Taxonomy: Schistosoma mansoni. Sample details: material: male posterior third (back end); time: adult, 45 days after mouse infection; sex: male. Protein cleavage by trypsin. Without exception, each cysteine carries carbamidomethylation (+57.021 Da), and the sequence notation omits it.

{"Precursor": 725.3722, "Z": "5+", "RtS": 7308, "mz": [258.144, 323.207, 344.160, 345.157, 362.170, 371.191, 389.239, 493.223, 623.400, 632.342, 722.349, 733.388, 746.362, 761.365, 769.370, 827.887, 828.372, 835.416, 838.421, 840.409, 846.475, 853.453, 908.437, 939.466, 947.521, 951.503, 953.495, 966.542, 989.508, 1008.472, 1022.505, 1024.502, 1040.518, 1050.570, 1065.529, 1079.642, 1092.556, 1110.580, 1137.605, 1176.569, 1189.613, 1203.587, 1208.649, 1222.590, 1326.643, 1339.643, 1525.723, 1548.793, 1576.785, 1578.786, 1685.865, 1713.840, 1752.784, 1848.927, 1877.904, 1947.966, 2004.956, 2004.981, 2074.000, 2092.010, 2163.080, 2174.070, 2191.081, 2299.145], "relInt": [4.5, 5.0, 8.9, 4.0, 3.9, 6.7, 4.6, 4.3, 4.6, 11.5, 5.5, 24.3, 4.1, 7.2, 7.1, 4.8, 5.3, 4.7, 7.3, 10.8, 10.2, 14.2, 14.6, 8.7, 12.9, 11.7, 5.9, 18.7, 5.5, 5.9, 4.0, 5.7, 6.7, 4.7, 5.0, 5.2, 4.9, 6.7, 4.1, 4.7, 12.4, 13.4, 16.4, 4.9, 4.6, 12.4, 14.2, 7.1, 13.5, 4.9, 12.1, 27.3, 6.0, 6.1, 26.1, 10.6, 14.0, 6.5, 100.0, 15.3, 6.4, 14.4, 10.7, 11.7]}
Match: PKPPKPGHVEAHFELHHYAGSVPYTITGWLEK
How sure: low, 60%
Neutral mass: 3621.825 Da
Interpreted peaks: 733.388 y6, 947.521 y8, 1189.613 y10-H2O, 2299.145 b21-H2O, 632.342 y5, 846.475 y7, 838.421 b23^3+, 1110.580 y9, 323.207 b3, 1050.570 b10-NH3, 389.239 y3, 258.144 y2-H2O